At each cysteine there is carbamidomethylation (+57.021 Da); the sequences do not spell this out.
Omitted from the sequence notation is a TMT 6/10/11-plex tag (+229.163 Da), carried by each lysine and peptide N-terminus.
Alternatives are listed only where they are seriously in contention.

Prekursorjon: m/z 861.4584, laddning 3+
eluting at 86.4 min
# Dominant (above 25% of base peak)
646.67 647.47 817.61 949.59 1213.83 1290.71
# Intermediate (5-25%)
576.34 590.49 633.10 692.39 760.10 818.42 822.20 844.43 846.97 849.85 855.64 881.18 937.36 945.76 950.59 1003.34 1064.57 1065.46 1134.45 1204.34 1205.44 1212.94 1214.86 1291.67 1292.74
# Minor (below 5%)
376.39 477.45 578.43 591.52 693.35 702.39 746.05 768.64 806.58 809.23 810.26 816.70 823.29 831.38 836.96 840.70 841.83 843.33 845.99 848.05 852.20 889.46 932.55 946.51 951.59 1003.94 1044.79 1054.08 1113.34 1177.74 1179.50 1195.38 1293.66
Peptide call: SCSEEKIPEDGSLNTTK 0.99
Mods: only the fixed ones
Precursor error: +0.8 ppm
Bond coverage: 11 of 16
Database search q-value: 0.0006
Protein: TGF-beta receptor type-2 (TGFBR2, P37173)
Protein positions: 551-567
Precursor neutral mass: 2581.353 Da
Order not shown by the fragments: S1-E5, P8-E9
Labelled peaks: 817.61 b10++ | 949.59 y7+ | 646.67 b7++ | 1290.71 y10+ | 590.49 b6++ | 950.59 y7+ 13C | 1291.67 y10+ 13C | 760.10 b9++ | 881.18 y12++ | 692.39 y4+ | 1003.34 b14++ | 1064.57 y8+ | 1065.46 y8+ 13C | 845.99 b11++ | 578.43 y3+ | 889.46 b12++ | 932.55 y7-NH3+ | 477.45 y2+ | 702.39 y11++ | 376.39 y1+

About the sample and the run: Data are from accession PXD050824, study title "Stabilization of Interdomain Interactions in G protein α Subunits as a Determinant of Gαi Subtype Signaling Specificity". The sample was sourced from Homo sapiens. Protease for the digest: trypsin. MS instrument: Orbitrap Fusion | fragmentation: CID. MS2 resolution: low (0.5 m/z tolerance).